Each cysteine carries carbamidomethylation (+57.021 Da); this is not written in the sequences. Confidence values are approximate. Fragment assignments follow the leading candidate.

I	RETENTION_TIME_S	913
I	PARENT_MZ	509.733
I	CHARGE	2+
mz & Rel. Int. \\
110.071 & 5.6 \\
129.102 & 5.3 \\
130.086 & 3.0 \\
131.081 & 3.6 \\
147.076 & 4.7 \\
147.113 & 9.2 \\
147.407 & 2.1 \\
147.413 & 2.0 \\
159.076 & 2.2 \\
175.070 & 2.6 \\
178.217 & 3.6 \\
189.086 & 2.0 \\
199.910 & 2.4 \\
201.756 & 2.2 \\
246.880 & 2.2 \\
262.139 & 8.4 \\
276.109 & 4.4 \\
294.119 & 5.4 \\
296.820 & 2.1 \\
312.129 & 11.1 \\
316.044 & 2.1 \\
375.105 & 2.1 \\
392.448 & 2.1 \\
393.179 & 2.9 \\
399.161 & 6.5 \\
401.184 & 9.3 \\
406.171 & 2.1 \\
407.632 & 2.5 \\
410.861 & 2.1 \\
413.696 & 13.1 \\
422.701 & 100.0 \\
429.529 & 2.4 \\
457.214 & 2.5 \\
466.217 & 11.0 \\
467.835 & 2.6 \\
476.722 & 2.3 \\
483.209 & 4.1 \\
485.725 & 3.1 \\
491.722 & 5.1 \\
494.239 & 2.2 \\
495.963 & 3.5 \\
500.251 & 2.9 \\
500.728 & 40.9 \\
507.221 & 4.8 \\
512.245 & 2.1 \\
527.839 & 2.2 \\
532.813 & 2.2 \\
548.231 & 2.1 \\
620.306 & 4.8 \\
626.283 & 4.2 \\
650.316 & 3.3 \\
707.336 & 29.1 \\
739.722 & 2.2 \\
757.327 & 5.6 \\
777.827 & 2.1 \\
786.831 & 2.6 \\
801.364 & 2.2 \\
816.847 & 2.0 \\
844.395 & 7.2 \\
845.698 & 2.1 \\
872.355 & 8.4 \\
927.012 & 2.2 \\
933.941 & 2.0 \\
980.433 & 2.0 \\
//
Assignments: [(147.11, "y1"), (262.14, "y2"), (393.18, "y3"), (507.22, "y4"), (620.31, "y5"), (707.34, "y6"), (844.40, "y7"), (422.70, "y7²⁺"), (466.22, "y8²⁺"), (175.07, "b2"), (312.13, "b3"), (399.16, "b4"), (512.25, "b5"), (626.28, "b6"), (757.33, "b7"), (872.36, "b8"), (129.10, "y1-H2O"), (130.09, "y1-NH3"), (413.70, "y7-H2O²⁺"), (457.21, "y8-H2O²⁺"), (294.12, "b3-H2O"), (494.24, "b5-H2O"), (147.08, "a2"), (500.73, "parent-H2O²⁺"), (110.07, "imm(H)")]
What it could be:
1) SSHSLNMDK - 0.99
PTMs: none; Formula: C40H67N13O16S; Monoisotopic mass: 1017.4549 Da; Backbone bonds with an ion: 8 of 8

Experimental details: The data were collected using HCD fragmentation. These are synthetic peptides, not a digest.